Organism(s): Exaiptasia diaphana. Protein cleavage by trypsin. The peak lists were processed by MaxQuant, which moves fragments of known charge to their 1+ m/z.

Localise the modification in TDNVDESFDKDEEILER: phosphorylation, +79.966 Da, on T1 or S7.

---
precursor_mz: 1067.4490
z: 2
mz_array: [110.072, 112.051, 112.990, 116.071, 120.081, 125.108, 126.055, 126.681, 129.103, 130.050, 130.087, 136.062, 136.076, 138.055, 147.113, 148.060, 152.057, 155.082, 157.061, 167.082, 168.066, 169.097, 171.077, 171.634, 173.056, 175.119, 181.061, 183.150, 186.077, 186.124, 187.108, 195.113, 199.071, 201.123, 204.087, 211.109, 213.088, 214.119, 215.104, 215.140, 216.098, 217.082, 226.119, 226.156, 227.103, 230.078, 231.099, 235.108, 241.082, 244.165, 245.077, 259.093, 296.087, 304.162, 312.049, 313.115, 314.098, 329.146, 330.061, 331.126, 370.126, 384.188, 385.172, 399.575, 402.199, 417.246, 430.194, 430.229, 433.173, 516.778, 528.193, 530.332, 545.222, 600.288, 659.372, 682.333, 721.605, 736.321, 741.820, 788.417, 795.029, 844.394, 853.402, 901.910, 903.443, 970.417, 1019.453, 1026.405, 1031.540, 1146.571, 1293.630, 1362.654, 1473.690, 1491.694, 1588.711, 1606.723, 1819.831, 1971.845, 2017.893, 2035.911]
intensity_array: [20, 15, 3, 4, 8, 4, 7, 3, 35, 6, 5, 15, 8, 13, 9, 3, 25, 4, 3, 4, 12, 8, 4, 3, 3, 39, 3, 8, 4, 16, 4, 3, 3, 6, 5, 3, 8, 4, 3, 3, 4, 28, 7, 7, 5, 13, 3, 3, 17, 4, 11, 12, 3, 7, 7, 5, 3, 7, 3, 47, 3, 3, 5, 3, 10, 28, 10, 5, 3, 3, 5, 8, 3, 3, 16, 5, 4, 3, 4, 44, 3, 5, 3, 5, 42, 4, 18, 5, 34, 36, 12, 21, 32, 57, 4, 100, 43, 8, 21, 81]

Ion evidence (b2 at 217.082, b3 at 331.126 and b4 at 430.194) fits S7, not T1. S7 is the site: TDNVDES(+79.97)FDKDEEILER.

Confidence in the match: 99%
Peak identities: 1606.723 (y13-98); 1491.694 (y12-98); 331.126 (b3); 788.417 (y6); 1819.831 (y15-98); 903.443 (y7); 175.119 (y1); 1146.571 (y9); 1031.540 (y8); 217.082 (b2); 417.246 (y3); 1362.654 (y11-98); 241.082 (internal EE-18); 659.372 (y5); 186.124 (internal NV-28); 230.078 (internal DN); 259.093 (internal EE); 1293.630 (y10); 245.077 (internal DE); 430.194 (b4); 402.199 (a4); 120.081 (Imm-F); 530.332 (y4); 329.146 (internal DNV); 304.162 (y2); 313.115 (b3-18); 528.193 (b5-17); 187.108 (internal VD-28); 214.119 (internal NV); 199.071 (b2-18); 853.402 (y14-98^2); 314.098 (b3-17); 215.104 (internal VD); 231.099 (internal EE-28); 545.222 (b5)